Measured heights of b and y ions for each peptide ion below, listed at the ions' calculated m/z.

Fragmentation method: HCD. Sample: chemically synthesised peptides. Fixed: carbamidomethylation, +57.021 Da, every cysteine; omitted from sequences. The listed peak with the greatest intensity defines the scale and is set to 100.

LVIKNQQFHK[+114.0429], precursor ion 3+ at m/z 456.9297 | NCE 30
(1043.538, 10) [y7]
(915.443, 51) [y6]
(801.400, 22) [y5]
(673.342, 11) [y4]
(628.349, 64) [y9(2+)]
(578.815, 100) [y8(2+)]
(554.817, 5) [b9(2+)]
(545.283, 15) [y3]
(522.273, 68) [y7(2+)]
(458.225, 4) [y6(2+)]
(398.215, 24) [y2]
(261.156, 22) [y1]
(213.160, 69) [b2]

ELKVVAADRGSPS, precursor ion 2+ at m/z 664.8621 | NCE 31
(1126.621, 6) [b11]
(1086.590, 9) [y11]
(958.495, 58) [y10]
(859.427, 100) [y9]
(760.358, 66) [y8]
(689.321, 24) [y7]
(640.403, 2) [b6]
(618.284, 7) [y6]
(612.341, 4) [b12(2+)]
(600.341, 7) [y12(2+)]
(569.366, 9) [b5]
(543.799, 34) [y11(2+)]
(503.257, 7) [y5]
(470.297, 31) [b4]
(371.229, 11) [b3]
(290.135, 2) [y3]
(243.134, 3) [b2]
(203.103, 30) [y2]
(106.050, 2) [y1]

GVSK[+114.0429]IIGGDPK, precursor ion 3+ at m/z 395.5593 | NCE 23
(712.435, 4) [b6]
(699.404, 14) [y7]
(599.351, 42) [b5]
(586.320, 41) [y6]
(564.325, 1) [y10(2+)]
(514.790, 26) [y9(2+)]
(486.267, 14) [b4]
(473.235, 93) [y5]
(471.274, 2) [y8(2+)]
(416.214, 4) [y4]
(359.193, 1) [y3]
(356.721, 1) [b6(2+)]
(300.179, 3) [b5(2+)]
(293.663, 4) [y6(2+)]
(244.166, 100) [y2]
(243.637, 3) [b4(2+)]
(237.121, 1) [y5(2+)]
(157.097, 17) [b2]
(147.113, 6) [y1]

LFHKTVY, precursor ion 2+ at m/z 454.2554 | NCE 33
(794.420, 11) [y6]
(726.430, 5) [b6]
(647.351, 51) [y5]
(627.361, 16) [b5]
(526.314, 9) [b4]
(510.292, 30) [y4]
(398.219, 30) [b3]
(397.713, 36) [y6(2+)]
(382.197, 1) [y3]
(363.719, 5) [b6(2+)]
(324.179, 54) [y5(2+)]
(314.184, 2) [b5(2+)]
(281.150, 7) [y2]
(261.160, 9) [b2]
(182.081, 100) [y1]

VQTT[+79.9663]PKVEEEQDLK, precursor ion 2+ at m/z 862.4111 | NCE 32
(1577.709, 6) [b13]
(1464.625, 28) [b12]
(1349.599, 13) [b11]
(1221.540, 14) [b10]
(1214.626, 100) [y10]
(1117.573, 6) [y9]
(1092.497, 15) [b9]
(989.479, 26) [y8]
(963.455, 11) [b8]
(890.410, 22) [y7]
(834.412, 9) [b7]
(761.368, 9) [y6]
(748.848, 17) [y12(2+)]
(735.344, 7) [b6]
(732.816, 9) [b12(2+)]
(632.325, 12) [y5]
(607.817, 20) [y10(2+)]
(510.196, 5) [b4]
(503.282, 10) [y4]
(375.224, 18) [y3]
(329.182, 14) [b3]
(260.197, 68) [y2]
(228.134, 57) [b2]
(147.113, 33) [y1]

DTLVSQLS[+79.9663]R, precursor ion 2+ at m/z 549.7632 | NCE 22
(882.444, 15) [y7]
(769.360, 51) [y6]
(757.409, 2) [b7]
(670.292, 100) [y5]
(583.260, 4) [y4]
(516.266, 3) [b5]
(455.201, 4) [y3]
(441.726, 16) [y7(2+)]
(429.234, 30) [b4]
(385.184, 2) [y6(2+)]
(342.117, 5) [y2]
(330.166, 45) [b3]
(217.082, 19) [b2]
(175.119, 4) [y1]

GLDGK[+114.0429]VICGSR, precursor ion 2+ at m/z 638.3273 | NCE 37
(1105.542, 25) [y9]
(990.515, 26) [y8]
(933.493, 12) [y7]
(691.356, 100) [y6]
(684.367, 3) [b6]
(592.287, 80) [y5]
(585.299, 5) [b5]
(495.761, 2) [y8(2+)]
(479.203, 50) [y4]
(467.250, 3) [y7(2+)]
(399.229, 4) [b7(2+)]
(343.161, 2) [b4]
(319.172, 19) [y3]
(286.140, 5) [b3]
(262.151, 2) [y2]
(175.119, 10) [y1]
(171.113, 12) [b2]

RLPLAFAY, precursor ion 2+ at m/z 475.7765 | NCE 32
(769.472, 46) [b7]
(698.435, 91) [b6]
(551.366, 100) [b5]
(480.329, 14) [b4]
(276.187, 2) [b5(2+)]
(270.192, 4) [b2]
(253.118, 27) [y2]
(182.081, 75) [y1]

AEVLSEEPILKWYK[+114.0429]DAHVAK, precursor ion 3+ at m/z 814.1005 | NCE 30
(1682.938, 3) [y13]
(1472.801, 2) [y11]
(1359.717, 9) [y10]
(1231.622, 16) [y9]
(1120.607, 19) [y18(2+)]
(1112.076, 3) [b18(2+)]
(1071.073, 51) [y17(2+)]
(1062.542, 6) [b17(2+)]
(1045.542, 11) [y8]
(1014.531, 100) [y16(2+)]
(971.015, 20) [y15(2+)]
(906.494, 23) [y14(2+)]
(882.479, 7) [y7]
(841.972, 57) [y13(2+)]
(736.904, 6) [y11(2+)]
(680.362, 8) [y10(2+)]
(640.341, 6) [y6]
(616.315, 2) [y9(2+)]
(525.314, 15) [y5]
(500.271, 3) [b5]
(454.277, 6) [y4]
(413.239, 6) [b4]
(317.218, 5) [y3]
(300.155, 56) [b3]
(218.150, 5) [y2]
(201.087, 85) [b2]
(147.113, 4) [y1]

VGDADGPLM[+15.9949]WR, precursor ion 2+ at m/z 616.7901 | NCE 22
(1133.504, 15) [y10]
(1076.483, 10) [y9]
(1058.461, 6) [b10]
(961.456, 19) [y8]
(890.419, 65) [y7]
(872.382, 13) [b9]
(775.392, 100) [y6]
(725.346, 7) [b8]
(718.370, 55) [y5]
(621.318, 4) [y4]
(612.262, 1) [b7]
(567.256, 24) [y10(2+)]
(538.745, 20) [y9(2+)]
(515.210, 16) [b6]
(508.234, 21) [y3]
(481.232, 10) [y8(2+)]
(458.188, 78) [b5]
(445.713, 8) [y7(2+)]
(388.200, 4) [y6(2+)]
(361.198, 44) [y2]
(359.689, 3) [y5(2+)]
(343.161, 41) [b4]
(272.124, 50) [b3]
(175.119, 15) [y1]
(157.097, 15) [b2]

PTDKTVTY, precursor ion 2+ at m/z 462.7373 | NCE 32
(827.415, 32) [y7]
(743.393, 16) [b7]
(726.367, 22) [y6]
(642.346, 18) [b6]
(611.340, 9) [y5]
(543.277, 20) [b5]
(483.245, 4) [y4]
(442.230, 28) [b4]
(372.200, 9) [b7(2+)]
(321.676, 2) [b6(2+)]
(314.135, 13) [b3]
(283.129, 72) [y2]
(199.108, 20) [b2]
(182.081, 100) [y1]

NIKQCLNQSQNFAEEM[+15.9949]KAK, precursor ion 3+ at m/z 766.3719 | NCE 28
(1298.604, 32) [y11]
(1083.514, 49) [y9]
(971.443, 100) [y16(2+)]
(969.471, 46) [y8]
(907.414, 38) [y15(2+)]
(871.445, 21) [b7]
(822.403, 81) [y7]
(770.857, 28) [y13(2+)]
(751.365, 43) [y6]
(738.357, 37) [b12(2+)]
(713.835, 19) [y12(2+)]
(664.822, 14) [b11(2+)]
(649.806, 21) [y11(2+)]
(644.318, 16) [b5]
(622.323, 24) [y5]
(542.261, 15) [y9(2+)]
(500.256, 27) [b8(2+)]
(484.288, 31) [b4]
(356.229, 37) [b3]
(147.113, 28) [y1]